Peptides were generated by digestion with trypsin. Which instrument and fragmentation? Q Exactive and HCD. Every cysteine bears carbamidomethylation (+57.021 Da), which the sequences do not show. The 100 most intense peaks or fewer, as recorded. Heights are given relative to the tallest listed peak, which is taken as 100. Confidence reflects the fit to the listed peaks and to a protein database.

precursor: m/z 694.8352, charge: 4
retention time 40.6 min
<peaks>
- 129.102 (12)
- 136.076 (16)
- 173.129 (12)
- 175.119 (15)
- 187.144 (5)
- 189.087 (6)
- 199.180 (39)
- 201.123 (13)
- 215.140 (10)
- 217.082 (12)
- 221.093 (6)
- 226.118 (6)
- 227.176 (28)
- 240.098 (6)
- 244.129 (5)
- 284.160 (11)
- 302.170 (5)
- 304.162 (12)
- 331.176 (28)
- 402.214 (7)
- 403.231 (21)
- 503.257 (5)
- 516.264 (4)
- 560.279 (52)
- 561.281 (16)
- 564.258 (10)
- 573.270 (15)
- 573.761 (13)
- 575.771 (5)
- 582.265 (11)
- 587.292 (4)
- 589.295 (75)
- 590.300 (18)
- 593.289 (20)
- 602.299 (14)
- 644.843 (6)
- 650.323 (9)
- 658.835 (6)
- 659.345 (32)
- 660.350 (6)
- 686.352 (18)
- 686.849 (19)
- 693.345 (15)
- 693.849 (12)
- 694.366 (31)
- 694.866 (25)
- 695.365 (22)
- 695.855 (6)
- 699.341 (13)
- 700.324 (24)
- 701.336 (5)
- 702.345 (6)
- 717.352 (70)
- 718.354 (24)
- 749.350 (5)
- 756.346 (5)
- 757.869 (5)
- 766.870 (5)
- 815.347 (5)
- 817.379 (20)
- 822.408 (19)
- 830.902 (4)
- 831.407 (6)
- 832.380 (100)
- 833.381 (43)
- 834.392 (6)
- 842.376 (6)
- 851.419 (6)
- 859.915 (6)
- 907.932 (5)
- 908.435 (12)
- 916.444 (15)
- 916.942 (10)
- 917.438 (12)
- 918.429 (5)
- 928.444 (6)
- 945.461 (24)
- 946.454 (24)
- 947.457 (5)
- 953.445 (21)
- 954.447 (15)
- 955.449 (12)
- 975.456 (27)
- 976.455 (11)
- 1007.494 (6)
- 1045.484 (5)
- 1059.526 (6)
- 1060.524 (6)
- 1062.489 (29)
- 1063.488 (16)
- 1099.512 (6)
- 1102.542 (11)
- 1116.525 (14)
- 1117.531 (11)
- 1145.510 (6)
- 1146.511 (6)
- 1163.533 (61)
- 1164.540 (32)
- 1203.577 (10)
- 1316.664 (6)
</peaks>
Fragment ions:
175.119 → y1 +R
304.162 → y2 +E
403.231 → y3 +V
589.295 → y5 +GE
717.352 → y6 +Q
832.380 → y7 +D
945.461 → y8 +L
1116.525 → y10 +GN
244.129 → b2 +DK
1102.542 → b10
1203.577 → b11 +T
602.299 → b11++
1316.664 → b12 +I
658.835 → b12++
702.345 → b13++ +S
766.870 → b14++ +E
830.902 → b15++ +Q
573.270 → b16+++ +G
916.444 → b17++ +N
699.341 → y6-H2O
700.324 → y6-NH3
815.347 → y7-NH3
928.444 → y8-NH3
1099.512 → y10-NH3
226.118 → b2-H2O
756.346 → b7-H2O
593.289 → b11-H2O++
650.323 → b12-NH3++
757.869 → b14-H2O++
907.932 → b17-NH3++
173.129 → int. SI-CO
187.144 → int. IT-CO
189.087 → int. DT-CO
201.123 → int. SI
215.140 → int. IT
217.082 → int. DT
284.160 → int. SIT-H2O
302.170 → int. SIT
590.300 → y5 iso1
718.354 → y6 iso1
831.407 → b15++ iso1
833.381 → y7 iso1
834.392 → y7 iso2
916.942 → b17++ iso1
917.438 → b17++ iso2
1117.531 → y10 iso1
Plausible peptides:
- DKDTGKEQSITISEQGNLDQGEVER | confident
Modifications: none; Molecular formula: C112H186N34O48; Precursor error: -1.5 ppm; Explained intensity: 47%; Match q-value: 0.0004; Precursor neutral mass: 2775.312 Da